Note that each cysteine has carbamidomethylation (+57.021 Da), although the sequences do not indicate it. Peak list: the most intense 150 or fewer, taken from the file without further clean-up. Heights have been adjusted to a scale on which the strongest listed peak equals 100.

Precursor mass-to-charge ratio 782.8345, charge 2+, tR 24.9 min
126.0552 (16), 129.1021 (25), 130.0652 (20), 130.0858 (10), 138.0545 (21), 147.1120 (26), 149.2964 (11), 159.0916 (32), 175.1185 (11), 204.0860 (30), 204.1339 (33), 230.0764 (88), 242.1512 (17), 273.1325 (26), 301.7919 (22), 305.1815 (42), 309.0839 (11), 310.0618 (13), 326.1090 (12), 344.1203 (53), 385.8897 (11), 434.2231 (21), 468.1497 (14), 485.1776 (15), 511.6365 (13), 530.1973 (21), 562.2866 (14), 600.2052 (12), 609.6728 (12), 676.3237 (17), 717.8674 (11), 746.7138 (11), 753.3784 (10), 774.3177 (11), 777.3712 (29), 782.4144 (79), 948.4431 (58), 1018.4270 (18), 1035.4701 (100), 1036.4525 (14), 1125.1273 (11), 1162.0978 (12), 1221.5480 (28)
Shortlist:
1) NDNWSGNTNQETGK | 0.99
Mods: none | Calculated monoisotopic mass: 1563.6550 Da | Matched intensity: 59% | Bonds covered: 11 of 13 | Precursor neutral mass: 1563.654 Da | Residues the ladder does not order: N1-D2, G6-N7
Ions assigned: y1-H2O = 129.1021; y1-NH3 = 130.0858; y1 = 147.1120; imm W = 159.0916; y2 = 204.1339; b2 = 230.0764; y3 = 305.1815; b3-H2O = 326.1090; b3 = 344.1203; y4 = 434.2231; b4 = 530.1973; y5 = 562.2866; b5-NH3 = 600.2052; y6 = 676.3237; precursor-NH3(2+) = 774.3177; y7 = 777.3712; y9 = 948.4431; y10 = 1035.4701; y11 = 1221.5480

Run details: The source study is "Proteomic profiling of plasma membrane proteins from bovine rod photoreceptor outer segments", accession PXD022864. Species listed for the study: Bos taurus and Mus musculus. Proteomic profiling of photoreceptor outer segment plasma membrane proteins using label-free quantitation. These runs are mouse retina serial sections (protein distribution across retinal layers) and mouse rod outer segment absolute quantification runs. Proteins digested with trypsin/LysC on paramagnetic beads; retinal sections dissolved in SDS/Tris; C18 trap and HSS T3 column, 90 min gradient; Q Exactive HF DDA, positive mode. Sample details: material: retina serial section; section number: 3. Enzyme used for proteolysis: trypsin. Acquisition: HCD on Q Exactive HF.